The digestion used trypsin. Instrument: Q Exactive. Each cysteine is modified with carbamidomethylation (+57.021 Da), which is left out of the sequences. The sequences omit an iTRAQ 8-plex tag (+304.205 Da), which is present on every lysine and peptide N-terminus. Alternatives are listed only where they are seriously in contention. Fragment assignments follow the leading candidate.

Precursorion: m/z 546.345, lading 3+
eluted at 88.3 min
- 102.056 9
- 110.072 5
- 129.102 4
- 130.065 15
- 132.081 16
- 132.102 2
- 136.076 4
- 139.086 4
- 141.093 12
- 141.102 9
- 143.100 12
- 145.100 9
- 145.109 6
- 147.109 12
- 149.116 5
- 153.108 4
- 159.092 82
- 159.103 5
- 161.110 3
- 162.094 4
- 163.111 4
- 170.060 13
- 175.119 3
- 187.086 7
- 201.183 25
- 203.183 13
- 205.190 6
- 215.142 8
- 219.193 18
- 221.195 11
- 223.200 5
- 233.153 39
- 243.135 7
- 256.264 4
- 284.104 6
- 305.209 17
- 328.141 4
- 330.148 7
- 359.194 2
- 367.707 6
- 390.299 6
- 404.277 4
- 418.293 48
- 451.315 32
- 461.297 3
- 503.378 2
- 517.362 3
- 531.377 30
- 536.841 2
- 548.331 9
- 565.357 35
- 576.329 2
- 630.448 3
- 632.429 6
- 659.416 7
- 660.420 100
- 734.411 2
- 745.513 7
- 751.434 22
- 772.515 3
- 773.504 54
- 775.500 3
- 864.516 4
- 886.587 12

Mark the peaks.
451.315 y1 +K, 565.357 y2 +N, 751.434 y3 +W, 864.516 y4 +L, 418.293 b1 +L, 531.377 b2 +L, 660.420 b3 +E, 773.504 b4 +L, 886.587 b5 +L, 548.331 y2-NH3, 734.411 y3-NH3, 367.707 y3-NH3^2, 390.299 a1, 503.378 a2, 632.429 a3, 102.056 immonium E, 159.092 immonium W, 305.209 cleaved tag

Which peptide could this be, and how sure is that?
LLELLWNK
Confidence: very strong, 99%

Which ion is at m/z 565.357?
m/z 565.357 corresponds to y2, i.e. the last 2 residues (NK), charge 1+.

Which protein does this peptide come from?
COP9 signalosome complex subunit 5 (COPS5, Q92905), residues 237 to 244.